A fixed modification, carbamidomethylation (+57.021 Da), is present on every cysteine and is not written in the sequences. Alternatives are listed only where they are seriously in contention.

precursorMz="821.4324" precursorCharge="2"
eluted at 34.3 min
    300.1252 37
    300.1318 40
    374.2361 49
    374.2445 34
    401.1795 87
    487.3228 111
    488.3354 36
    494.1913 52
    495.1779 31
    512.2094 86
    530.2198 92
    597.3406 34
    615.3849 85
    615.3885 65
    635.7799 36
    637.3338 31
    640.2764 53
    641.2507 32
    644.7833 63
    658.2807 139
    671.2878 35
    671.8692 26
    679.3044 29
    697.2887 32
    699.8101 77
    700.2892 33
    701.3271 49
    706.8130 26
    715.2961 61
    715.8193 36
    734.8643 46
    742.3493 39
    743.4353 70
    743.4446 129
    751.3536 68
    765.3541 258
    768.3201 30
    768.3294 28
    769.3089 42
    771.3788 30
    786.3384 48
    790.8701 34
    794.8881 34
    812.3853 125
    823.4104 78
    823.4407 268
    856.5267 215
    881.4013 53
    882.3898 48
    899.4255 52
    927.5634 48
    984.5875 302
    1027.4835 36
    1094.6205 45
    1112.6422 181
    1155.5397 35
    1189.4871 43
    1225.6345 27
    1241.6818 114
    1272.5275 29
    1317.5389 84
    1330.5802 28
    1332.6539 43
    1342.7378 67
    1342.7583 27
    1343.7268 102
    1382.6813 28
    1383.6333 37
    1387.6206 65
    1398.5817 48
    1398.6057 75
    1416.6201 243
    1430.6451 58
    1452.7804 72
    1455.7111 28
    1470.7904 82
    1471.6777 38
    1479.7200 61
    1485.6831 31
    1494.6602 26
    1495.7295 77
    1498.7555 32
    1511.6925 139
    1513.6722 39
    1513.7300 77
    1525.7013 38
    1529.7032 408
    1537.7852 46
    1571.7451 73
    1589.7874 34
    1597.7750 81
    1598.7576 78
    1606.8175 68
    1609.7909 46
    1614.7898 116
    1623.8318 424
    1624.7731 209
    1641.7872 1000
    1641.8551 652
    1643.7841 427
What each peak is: 300.1318 -> b3+, 374.2361 -> y3+, 401.1795 -> b4+, 487.3228 -> y4+, 512.2094 -> b5-H2O+, 530.2198 -> b5+, 615.3849 -> y5+, 640.2764 -> b6-H2O+, 641.2507 -> b6-NH3+, 658.2807 -> b6+, 671.8692 -> y12++, 697.2887 -> b7-H2O+, 715.2961 -> b7+, 743.4446 -> y6+, 768.3294 -> b8-H2O+, 769.3089 -> b8-NH3+, 786.3384 -> b8+, 856.5267 -> y7+, 881.4013 -> b9-H2O+, 882.3898 -> b9-NH3+, 899.4255 -> b9+, 927.5634 -> y8+, 984.5875 -> y9+, 1027.4835 -> b10+, 1112.6422 -> y10+, 1155.5397 -> b11+, 1241.6818 -> y11+, 1342.7378 -> y12+, 1382.6813 -> b13+, 1452.7804 -> y13-H2O+, 1470.7904 -> y13+, 1495.7295 -> b14+, 1641.8551 -> prec+
Leading candidate: NGQTEQGALQQLNIK (firm)
Calculated mass: 1640.8482 Da; Precursor mass error: +1.2 ppm; Share of listed intensity explained: 34%; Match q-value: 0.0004; Measured neutral mass: 1640.850 Da

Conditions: The sample was obtained from Chryseobacterium nematophagum. Recorded for this sample: material: culture supernatant (secreted proteins); genotype: wild type; time: overnight culture; extract: TCA precipitation. The proteins underwent trypsin digestion. For these measurements the instrument was timsTOF HT.